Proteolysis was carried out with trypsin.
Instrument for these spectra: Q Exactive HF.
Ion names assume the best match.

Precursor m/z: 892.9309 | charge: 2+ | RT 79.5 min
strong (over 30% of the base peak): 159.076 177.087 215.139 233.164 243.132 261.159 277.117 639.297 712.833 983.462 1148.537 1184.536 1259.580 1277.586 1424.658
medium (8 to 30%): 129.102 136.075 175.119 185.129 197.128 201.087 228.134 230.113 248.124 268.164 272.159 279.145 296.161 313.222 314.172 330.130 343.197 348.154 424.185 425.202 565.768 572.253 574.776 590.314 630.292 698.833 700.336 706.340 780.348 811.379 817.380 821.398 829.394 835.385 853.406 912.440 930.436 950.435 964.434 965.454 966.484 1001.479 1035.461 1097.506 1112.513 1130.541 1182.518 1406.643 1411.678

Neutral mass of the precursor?
1783.847 Da; that is (m/z − 1.00728) times 2.

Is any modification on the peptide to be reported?
No, there is none to report.

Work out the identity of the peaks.
y2 +SA (177.087), y3 +A (248.124), b2 +EL (243.132), b3 +A (314.172), b5 +EE (572.253), b7 +KE (829.394), b8 +T (930.436), b9 +A (1001.479), b10 +F (1148.537), b10++ (574.776), b11 +E (1277.586), b11++ (639.297), b12 +F (1424.658), b12++ (712.833), y2-H2O (159.076), y3-H2O (230.113), y4-H2O (343.197), b3-H2O (296.161), b4-H2O (425.202), b7-H2O (811.379), b8-H2O (912.440), b9-H2O (983.462), b10-H2O (1130.541), b10-H2O++ (565.768), b11-H2O (1259.580), b11-H2O++ (630.292), b12-H2O (1406.643), a2 (215.139), internal LA (185.129), internal AE (201.087), internal LAS (272.159), internal FE (277.117), internal AEE (330.130), internal AFE (348.154), internal FEF (424.185)

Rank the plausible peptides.
ELAEEKETAFEFLASA (0.99)
Probably mixed in: LFIGGLSFETTDESLR, charge 2, m/z 892.96; its peaks: y1 (175.119), b2 (261.159), y7 (821.398), y8 (950.435), y9 (1097.506), y10 (1184.536)